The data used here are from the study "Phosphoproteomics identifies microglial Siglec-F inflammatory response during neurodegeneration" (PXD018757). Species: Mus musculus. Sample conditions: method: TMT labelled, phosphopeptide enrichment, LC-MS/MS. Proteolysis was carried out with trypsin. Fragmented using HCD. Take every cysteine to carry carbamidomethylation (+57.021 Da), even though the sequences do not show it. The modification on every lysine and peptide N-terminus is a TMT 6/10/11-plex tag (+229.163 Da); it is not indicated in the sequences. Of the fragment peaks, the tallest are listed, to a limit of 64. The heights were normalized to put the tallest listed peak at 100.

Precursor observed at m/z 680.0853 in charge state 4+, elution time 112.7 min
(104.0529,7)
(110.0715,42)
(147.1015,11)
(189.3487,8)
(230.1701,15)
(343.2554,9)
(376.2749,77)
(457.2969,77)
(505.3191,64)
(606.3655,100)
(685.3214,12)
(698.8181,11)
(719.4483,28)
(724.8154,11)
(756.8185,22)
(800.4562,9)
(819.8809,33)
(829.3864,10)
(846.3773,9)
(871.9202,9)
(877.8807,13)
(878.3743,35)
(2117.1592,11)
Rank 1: INPYM[+15.9949]SS[+79.9663]PCHIEMILTEK (0.55); alternatively INPY[+79.9663]M[+15.9949]SSPCHIEMILTEK (0.20); alternatively INPYM[+15.9949]S[+79.9663]SPCHIEMILTEK (0.15)
Same sequence; the site is what is uncertain.
Measured neutral mass: 2716.312 Da
Fragment annotation (first sequence): {"606.3655": "y3", "376.2749": "y1", "457.2969": "b2", "505.3191": "y2", "110.0715": "H immonium", "719.4483": "y4", "756.8185": "b10++", "230.1701": "tag ion", "877.8807": "b12++", "800.4562": "b5-CH4SO", "343.2554": "b1", "104.0529": "M immonium"}